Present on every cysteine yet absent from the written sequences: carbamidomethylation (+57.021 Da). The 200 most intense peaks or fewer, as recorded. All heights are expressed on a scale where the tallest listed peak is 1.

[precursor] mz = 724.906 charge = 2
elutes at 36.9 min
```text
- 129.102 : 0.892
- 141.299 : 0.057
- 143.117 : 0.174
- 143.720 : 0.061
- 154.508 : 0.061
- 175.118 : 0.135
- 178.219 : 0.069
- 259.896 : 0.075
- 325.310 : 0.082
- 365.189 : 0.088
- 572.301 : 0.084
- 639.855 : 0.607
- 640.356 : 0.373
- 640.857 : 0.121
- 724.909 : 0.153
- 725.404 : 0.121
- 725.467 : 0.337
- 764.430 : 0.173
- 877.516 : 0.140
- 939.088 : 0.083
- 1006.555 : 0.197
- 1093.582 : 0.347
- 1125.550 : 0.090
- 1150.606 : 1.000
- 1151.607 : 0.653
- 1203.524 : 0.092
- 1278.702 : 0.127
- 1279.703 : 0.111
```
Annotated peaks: y1 +R 175.118 | y6 764.430 | y7 +I 877.516 | y8 +E 1006.555 | y9 +S 1093.582 | y10 +G 1150.606 | y11 +K 1278.702 | y11²⁺ 639.855 | b6 572.301 | a2 143.117 | p²⁺ 724.909 | y11²⁺ iso1 640.356 | y11²⁺ iso2 640.857 | y10 iso1 1151.607 | y11 iso1 1279.703
Candidate sequences:
1. GIKGSEIELTVFR 99%
Modifications: none | Molecular formula: C65H109N17O20 | Bonds covered: 7 of 12 | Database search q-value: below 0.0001 | Source protein: Carboxyl-terminal processing peptidase-3 (Fjoh_0529, A5FMK9) | Protein positions: 159-171 | Species: Flavobacterium johnsoniae | Measured neutral mass: 1447.797 Da | Order not fixed by the main ion series: G1-I2, E8-F12

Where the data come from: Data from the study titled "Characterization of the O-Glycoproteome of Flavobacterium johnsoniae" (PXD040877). Sample from Flavobacterium johnsoniae UW101. Experimental condition: strain: UW101; extract: SDS-PAGE gel bands, trypsin digest. Digest: trypsin. Source instrument: Orbitrap Fusion Lumos.